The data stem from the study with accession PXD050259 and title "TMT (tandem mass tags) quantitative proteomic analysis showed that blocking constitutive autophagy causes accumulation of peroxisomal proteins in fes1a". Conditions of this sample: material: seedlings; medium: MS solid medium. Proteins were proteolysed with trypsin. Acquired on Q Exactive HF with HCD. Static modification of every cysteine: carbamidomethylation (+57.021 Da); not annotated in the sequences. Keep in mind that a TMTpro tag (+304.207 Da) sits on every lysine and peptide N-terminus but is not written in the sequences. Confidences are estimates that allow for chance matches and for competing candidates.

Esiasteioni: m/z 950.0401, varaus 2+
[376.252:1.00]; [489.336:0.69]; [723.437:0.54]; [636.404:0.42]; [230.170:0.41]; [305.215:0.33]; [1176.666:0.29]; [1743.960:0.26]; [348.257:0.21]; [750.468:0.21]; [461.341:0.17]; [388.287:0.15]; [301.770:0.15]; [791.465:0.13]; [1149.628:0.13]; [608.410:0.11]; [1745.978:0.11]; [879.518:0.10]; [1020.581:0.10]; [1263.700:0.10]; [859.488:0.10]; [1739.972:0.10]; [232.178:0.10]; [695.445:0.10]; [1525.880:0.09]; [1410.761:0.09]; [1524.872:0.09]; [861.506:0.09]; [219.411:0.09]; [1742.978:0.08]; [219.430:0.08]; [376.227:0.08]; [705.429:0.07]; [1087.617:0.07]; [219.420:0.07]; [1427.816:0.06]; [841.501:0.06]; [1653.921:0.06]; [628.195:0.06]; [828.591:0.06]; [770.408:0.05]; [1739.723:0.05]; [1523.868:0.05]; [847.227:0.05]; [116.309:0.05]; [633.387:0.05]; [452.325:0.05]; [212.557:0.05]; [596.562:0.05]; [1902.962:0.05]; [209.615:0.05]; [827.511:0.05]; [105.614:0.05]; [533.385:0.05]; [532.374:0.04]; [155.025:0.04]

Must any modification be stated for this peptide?
None to report.

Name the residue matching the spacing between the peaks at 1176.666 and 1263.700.
With a residue mass of 87.032, serine (S) matches the gap of 87.034.

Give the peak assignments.
750.47 [y4], 879.52 [y5 +E], 1176.67 [y8 +PEA], 1263.70 [y9 +S], 1410.76 [y10 +F], 1523.87 [y11 +I], 376.25 [b1 +A], 489.34 [b2 +I], 636.40 [b3 +F], 723.44 [b4 +S], 1020.58 [b7 +PEA], 1149.63 [b8 +E], 791.47 [b9^2 +K], 861.51 [y5-H2O], 705.43 [b4-H2O], 348.26 [a1], 461.34 [a2], 608.41 [a3], 695.45 [a4], 859.49 [int PEAEK], 305.22 [intact tag], 1524.87 [y11 M+1], 1525.88 [y11 M+2]

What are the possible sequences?
1) AIFSPEAEKVEA (prob. 99%)

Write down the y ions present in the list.
y4, y5, y8, y9, y10 and y11.

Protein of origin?
UMP-CMP kinase 3 (UMK3, O04905), residues 191 to 202 (not unique: other genes encoding it, 1).

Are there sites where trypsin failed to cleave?
The chain stayed uncut after K9, which makes 1.

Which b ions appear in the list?
b1, b2, b3, b4, b7, b8 and b9.